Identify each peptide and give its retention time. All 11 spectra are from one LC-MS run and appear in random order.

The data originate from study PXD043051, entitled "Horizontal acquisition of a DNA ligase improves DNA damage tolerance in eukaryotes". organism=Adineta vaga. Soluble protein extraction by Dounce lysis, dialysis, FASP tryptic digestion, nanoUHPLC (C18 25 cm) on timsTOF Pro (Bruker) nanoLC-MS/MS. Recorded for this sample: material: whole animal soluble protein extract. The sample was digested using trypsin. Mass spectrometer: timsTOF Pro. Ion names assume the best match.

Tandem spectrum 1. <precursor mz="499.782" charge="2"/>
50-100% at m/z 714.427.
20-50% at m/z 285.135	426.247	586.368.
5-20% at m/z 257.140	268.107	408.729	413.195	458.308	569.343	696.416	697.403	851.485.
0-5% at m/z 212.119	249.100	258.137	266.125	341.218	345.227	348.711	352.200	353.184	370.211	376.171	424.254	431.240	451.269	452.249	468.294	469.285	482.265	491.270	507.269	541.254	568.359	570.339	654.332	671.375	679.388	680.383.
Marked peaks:
y(3)	345.23
y(4)	458.31
y(5)	586.37
y(6)	714.43
y(7)	851.49
y(7)^2	426.25
b(2)	285.14
b(3)	413.20
b(4)	541.25
b(5)	654.33
y(5)-NH3	569.34
y(6)-NH3	697.40
a(2)	257.14
p-NH3^2	491.27
internal HQ	266.13
internal QLV	341.22
internal QQL	370.21
internal HQQL	507.27
Suggested sequence: FHQQLVAR
Assignment confidence: very strong
Retention time: 10.9 min

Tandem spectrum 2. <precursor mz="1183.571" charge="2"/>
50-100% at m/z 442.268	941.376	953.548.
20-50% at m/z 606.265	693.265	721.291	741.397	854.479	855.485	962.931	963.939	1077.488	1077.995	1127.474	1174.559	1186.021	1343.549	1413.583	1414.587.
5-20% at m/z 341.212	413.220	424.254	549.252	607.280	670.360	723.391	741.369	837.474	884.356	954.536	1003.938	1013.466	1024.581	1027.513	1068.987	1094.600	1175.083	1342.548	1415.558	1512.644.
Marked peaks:
y(4)	549.25
y(5)	606.27
y(6)	721.29
y(7)	884.36
y(8)	941.38
y(11)	1342.55
y(12)	1413.58
y(13)	1512.64
y(17)^2	962.93
y(18)^2	1013.47
y(19)^2	1077.49
b(3)	341.21
b(4)	442.27
b(6)	670.36
b(7)	741.40
b(8)	854.48
b(9)	953.55
b(10)	1024.58
y(19)-NH3^2	1068.99
b(4)-H2O	424.25
b(7)-H2O	723.39
b(11)-NH3	1094.60
p-H2O^2	1174.56
internal PMAL	413.22
y(19)^2+i	1078.00
y(11)+i	1343.55
y(12)+i	1414.59
Suggested sequence: LVQTPMALVASQWGYDGNMER
Assignment confidence: very strong
Retention time: 83.2 min

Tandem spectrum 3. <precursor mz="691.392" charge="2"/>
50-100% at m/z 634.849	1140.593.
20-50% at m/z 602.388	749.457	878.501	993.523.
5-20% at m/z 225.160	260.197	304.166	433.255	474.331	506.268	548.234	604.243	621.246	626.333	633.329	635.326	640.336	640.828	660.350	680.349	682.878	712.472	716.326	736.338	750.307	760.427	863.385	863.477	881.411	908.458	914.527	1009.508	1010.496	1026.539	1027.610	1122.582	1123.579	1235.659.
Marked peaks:
y(2)	260.20
y(4)	474.33
y(5)	602.39
y(6)	749.46
y(7)	878.50
y(8)	993.52
y(9)	1140.59
y(10)^2	634.85
b(5)	633.33
b(7)	908.46
b(8)	1009.51
b(9)	1122.58
b(10)	1235.66
y(9)-NH3	1123.58
y(10)-NH3^2	626.33
b(2)-NH3	225.16
p-NH3^2	682.88
Suggested sequence: IKFDEFQTLIK
Assignment confidence: very strong
Retention time: 65.1 min

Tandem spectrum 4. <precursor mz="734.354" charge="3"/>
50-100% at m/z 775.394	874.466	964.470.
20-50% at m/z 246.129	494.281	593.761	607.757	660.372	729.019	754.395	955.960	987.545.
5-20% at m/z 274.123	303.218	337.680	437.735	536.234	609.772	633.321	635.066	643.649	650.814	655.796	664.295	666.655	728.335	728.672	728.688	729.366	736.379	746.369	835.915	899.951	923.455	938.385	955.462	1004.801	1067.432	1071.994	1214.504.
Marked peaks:
y(2)	303.22
y(5)	660.37
y(6)	775.39
y(7)	874.47
y(7)^2	437.74
y(8)	987.55
y(8)^2	494.28
y(14)^2	899.95
y(15)^2	964.47
b(2)	274.12
b(7)	938.39
b(8)	1067.43
b(9)	1214.50
b(9)^2	607.76
b(10)^2	664.30
y(15)-H2O^2	955.46
y(15)-NH3^2	955.96
b(10)-NH3^2	655.80
a(2)	246.13
p-NH3^3	728.67
internal EYKD	536.23
Suggested sequence: C[+57.0215]IEEYKDEFIVDDELRK
Assignment confidence: very strong
Retention time: 52.8 min

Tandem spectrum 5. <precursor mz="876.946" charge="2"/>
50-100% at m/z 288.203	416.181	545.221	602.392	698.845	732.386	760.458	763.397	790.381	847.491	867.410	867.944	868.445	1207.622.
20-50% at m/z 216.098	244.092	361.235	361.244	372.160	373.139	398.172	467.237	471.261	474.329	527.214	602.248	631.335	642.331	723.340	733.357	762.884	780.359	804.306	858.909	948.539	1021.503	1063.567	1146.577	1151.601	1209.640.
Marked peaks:
y(2)	288.20
y(5)	631.34
y(6)	732.39
y(12)^2	698.85
y(13)^2	762.88
b(4)	471.26
b(6)	723.34
b(7)	780.36
b(9)	1021.50
b(13)^2	733.36
p-H2O^2	867.94
p-NH3^2	868.45
Suggested sequence: LDKNHDGQITVEDLR
Assignment confidence: very strong
Retention time: 29.5 min

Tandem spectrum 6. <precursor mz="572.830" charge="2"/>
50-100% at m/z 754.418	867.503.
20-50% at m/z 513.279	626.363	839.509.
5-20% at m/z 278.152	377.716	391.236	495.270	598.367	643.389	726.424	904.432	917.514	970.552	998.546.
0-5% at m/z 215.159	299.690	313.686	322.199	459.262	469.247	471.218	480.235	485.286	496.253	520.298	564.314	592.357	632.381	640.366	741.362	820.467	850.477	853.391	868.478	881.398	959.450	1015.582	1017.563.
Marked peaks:
y(2)	278.15
y(3)	391.24
y(5)	632.38
y(7)	820.47
y(8)	917.51
y(8)^2	459.26
b(5)	513.28
b(6)	626.36
b(6)^2	313.69
b(7)	754.42
b(7)^2	377.72
b(8)	867.50
b(9)	998.55
b(5)-H2O	495.27
b(5)-NH3	496.25
b(8)-NH3	850.48
a(5)	485.29
a(6)	598.37
a(7)	726.42
a(8)	839.51
a(9)	970.55
p-NH3^2	564.31
internal PSTIQI	640.37
Suggested sequence: ARPSTIQIMK
Assignment confidence: very strong
Retention time: 18.6 min

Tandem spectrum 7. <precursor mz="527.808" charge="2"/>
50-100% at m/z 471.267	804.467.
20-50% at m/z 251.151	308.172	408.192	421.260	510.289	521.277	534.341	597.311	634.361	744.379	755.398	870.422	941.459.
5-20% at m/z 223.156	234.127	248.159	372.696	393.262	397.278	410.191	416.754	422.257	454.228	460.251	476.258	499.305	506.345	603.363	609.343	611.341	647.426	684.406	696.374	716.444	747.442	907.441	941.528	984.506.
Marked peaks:
y(2)	248.16
y(3)	408.19
y(4)	521.28
y(5)	634.36
y(6)	747.44
y(7)	804.47
y(8)	941.53
y(8)^2	471.27
b(2)	251.15
b(3)	308.17
b(4)	421.26
b(5)	534.34
b(6)	647.43
a(2)	223.16
a(4)	393.26
a(5)	506.35
Suggested sequence: LHGILIC[+57.0215]TK
Assignment confidence: very strong
Probably co-isolated: FYFHEGVR/2 at m/z 527.76, with y(4) 460.25, y(5) 597.31, y(6) 744.38, y(7) 907.44
Retention time: 27.5 min

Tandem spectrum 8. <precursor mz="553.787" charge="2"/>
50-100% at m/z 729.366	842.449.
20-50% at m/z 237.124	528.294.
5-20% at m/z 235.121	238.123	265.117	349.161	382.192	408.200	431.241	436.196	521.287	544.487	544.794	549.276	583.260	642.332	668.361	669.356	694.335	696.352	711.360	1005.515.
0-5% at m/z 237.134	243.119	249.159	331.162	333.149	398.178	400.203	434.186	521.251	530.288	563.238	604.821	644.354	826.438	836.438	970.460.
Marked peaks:
y(3)	431.24
y(4)	528.29
y(5)	642.33
y(6)	729.37
y(7)	842.45
y(8)	1005.52
b(2)	265.12
y(6)-H2O	711.36
a(2)	237.12
internal NPH	349.16
Suggested sequence: TYISNPHFK
Assignment confidence: very strong
Retention time: 19.8 min

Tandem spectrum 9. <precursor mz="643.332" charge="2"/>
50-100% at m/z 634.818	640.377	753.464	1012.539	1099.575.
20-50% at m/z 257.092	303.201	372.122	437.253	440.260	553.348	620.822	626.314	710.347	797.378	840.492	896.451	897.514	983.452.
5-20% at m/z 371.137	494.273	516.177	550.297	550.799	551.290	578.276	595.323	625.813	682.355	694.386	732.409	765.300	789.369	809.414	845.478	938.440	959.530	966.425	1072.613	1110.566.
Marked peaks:
y(3)	303.20
y(4)	440.26
y(5)	553.35
y(6)	640.38
y(7)	753.46
y(8)	840.49
y(9)	897.51
y(10)	1012.54
y(11)	1099.58
y(11)^2	550.30
b(9)	983.45
b(3)-H2O	371.14
p-NH3^2	634.82
internal SLHV	437.25
y(11)^2+i	550.80
Suggested sequence: WSDGSLSLHVGK
Assignment confidence: very strong
Retention time: 40.2 min

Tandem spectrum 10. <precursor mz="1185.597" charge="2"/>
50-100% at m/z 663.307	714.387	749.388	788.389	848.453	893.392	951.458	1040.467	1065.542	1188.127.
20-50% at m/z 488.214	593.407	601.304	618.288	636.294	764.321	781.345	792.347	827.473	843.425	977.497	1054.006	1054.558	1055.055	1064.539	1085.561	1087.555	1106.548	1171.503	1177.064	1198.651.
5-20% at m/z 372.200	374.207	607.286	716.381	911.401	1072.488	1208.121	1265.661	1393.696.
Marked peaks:
y(6)	788.39
y(7)	951.46
y(8)	1064.54
y(11)	1393.70
y(17)^2	1054.56
b(5)	636.29
b(6)	749.39
b(7)	848.45
b(8)	977.50
b(9)	1106.55
b(5)-H2O	618.29
internal PYL	374.21
y(17)^2+i	1055.06
y(8)+i	1065.54
Suggested sequence: DFPYLLVEESIIYDEQLQR
Assignment confidence: very strong
Probably co-isolated: IC[+57.0215]VDLLLEELMFTEGTDQSR/2 at m/z 1185.08, with b(5) 601.30, y(6) 663.31, b(6) 714.39, y(7) 792.35, b(7) 827.47, y(8) 893.39, y(9) 1040.47, b(9) 1085.56, y(10) 1171.50
Retention time: 97.9 min

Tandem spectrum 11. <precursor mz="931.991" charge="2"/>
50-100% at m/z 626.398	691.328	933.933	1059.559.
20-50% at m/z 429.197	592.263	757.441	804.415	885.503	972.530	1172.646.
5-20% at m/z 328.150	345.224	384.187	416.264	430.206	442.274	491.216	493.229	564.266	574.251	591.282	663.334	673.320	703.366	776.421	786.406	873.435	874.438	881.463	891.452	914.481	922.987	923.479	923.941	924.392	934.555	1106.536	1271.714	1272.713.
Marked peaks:
y(3)	345.22
y(4)	416.26
y(6)	626.40
y(7)	757.44
y(8)	885.50
y(9)	972.53
y(10)	1059.56
y(11)	1172.65
y(12)	1271.71
y(16)^2	881.46
b(4)	429.20
b(5)	592.26
b(6)	691.33
b(7)	804.42
b(8)	891.45
b(10)	1106.54
b(5)-H2O	574.25
b(6)-H2O	673.32
b(7)-H2O	786.41
b(8)-H2O	873.44
a(5)	564.27
a(6)	663.33
a(7)	776.42
p-H2O^2	922.99
p-NH3^2	923.48
internal PTE	328.15
internal PTEY	491.22
internal TEYV	493.23
internal PTEYVL	703.37
y(12)+i	1272.71
Suggested sequence: TPTEYVLSSQMPLALGR
Assignment confidence: very strong
Retention time: 74.0 min